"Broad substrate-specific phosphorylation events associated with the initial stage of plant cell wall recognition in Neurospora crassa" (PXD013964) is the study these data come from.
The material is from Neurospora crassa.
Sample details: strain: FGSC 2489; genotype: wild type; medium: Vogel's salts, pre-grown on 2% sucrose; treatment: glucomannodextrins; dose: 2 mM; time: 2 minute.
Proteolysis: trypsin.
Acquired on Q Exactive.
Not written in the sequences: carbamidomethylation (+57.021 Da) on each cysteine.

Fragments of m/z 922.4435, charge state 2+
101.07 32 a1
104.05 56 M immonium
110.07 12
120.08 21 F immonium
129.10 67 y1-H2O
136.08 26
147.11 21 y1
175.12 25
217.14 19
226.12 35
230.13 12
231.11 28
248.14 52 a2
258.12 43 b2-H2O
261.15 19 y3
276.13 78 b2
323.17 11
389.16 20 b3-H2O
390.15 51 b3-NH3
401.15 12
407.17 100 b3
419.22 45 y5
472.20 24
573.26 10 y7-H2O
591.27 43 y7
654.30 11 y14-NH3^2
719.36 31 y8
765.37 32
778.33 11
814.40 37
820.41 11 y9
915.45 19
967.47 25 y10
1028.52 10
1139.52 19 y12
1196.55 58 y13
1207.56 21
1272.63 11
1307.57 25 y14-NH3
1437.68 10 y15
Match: QFMIQGGDFTKGDGTGGK 0.90
Mods: none | Formula: C79H122N22O27S | Error: +8.3 ppm | Matched intensity: 71% | Bond coverage: 11 of 17 | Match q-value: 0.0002 | Neutral mass: 1842.872 Da